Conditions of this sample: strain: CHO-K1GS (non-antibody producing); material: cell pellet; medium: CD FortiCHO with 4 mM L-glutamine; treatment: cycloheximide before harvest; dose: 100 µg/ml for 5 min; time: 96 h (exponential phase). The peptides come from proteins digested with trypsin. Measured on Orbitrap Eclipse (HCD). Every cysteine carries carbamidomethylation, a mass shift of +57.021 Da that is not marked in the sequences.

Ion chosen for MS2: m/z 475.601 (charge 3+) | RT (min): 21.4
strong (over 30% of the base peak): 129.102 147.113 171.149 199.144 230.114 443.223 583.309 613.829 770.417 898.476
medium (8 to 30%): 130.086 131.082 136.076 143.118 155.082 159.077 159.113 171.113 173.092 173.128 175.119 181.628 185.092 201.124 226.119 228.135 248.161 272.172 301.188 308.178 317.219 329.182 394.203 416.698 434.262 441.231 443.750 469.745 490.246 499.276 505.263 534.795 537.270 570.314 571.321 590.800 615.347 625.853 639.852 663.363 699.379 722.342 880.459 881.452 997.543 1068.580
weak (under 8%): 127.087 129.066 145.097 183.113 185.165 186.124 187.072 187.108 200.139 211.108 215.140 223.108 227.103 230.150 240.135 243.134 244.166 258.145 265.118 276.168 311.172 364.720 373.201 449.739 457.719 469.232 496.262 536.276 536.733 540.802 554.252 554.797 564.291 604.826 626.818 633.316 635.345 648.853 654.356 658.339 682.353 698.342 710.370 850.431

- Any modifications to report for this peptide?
  Negative.

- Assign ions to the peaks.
  m/z 147.113: y1 +K
m/z 248.161: y2 +T
m/z 434.262: y4 +SV
m/z 571.321: y5 +H
m/z 699.379: y6 +Q
m/z 770.417: y7 +A
m/z 898.476: y8 +Q
m/z 449.739: y8++
m/z 997.543: y9 +V
m/z 499.276: y9++
m/z 1068.580: y10 +A
m/z 534.795: y10++
m/z 570.314: y11++ +A
m/z 613.829: y12++ +S
m/z 663.363: y13++ +V
m/z 199.144: b2 +VV
m/z 129.102: y1-H2O
m/z 130.086: y1-NH3
m/z 230.150: y2-H2O
m/z 682.353: y6-NH3
m/z 880.459: y8-H2O
m/z 881.452: y8-NH3
m/z 441.231: y8-NH3++
m/z 604.826: y12-H2O++
m/z 654.356: y13-H2O++
m/z 171.149: a2
m/z 230.114: int. SAA
m/z 240.135: int. VSA-H2O
m/z 258.145: int. VSA
m/z 329.182: int. VSAA

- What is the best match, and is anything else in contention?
  - VVSAAVQAQHSVTK (99%)

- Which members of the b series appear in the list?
  b2.